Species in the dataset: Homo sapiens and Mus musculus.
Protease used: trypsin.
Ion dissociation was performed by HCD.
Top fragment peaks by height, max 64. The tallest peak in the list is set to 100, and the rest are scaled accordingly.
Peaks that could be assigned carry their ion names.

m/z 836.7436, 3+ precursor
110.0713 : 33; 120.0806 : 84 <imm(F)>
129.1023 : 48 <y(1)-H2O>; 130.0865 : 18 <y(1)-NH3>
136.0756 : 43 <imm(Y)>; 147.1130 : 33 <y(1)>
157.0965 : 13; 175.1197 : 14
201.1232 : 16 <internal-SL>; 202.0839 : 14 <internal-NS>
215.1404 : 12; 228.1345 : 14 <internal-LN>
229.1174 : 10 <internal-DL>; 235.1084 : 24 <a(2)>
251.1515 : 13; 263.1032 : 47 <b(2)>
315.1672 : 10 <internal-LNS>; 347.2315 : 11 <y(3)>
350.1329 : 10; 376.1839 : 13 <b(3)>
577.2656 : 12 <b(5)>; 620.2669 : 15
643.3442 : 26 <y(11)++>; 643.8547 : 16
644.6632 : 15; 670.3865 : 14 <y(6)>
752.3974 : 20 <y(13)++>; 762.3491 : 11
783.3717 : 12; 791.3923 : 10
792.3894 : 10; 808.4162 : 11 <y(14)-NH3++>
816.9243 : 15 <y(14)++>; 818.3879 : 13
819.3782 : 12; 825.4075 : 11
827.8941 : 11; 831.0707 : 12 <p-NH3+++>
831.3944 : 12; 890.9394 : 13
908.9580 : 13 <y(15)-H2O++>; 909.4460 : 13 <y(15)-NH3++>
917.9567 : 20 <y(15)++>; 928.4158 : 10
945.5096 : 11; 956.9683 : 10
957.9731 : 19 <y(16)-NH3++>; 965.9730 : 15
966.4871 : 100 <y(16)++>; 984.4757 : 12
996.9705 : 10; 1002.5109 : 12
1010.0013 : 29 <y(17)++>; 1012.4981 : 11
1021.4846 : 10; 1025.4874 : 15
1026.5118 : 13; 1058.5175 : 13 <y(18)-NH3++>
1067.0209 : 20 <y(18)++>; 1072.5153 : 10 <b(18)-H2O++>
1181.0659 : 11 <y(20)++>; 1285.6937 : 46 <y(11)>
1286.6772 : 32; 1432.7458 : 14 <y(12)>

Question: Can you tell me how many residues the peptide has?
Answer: 21 residues long.

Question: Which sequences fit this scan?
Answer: {"FDLNSPW(ox)EAFPAYRQPPESLK": "strong"}

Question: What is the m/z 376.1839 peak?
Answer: The annotation at m/z 376.1839 is b(3), which stands for the first 3 residues (FDL), charge 1+.

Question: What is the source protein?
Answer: NADH dehydrogenase [ubiquinone] iron-sulfur protein 3, mitochondrial (Ndufs3, Q9DCT2, Mus musculus), residues 232 to 252.

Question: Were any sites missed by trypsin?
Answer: 1, on the C-terminal side of R14.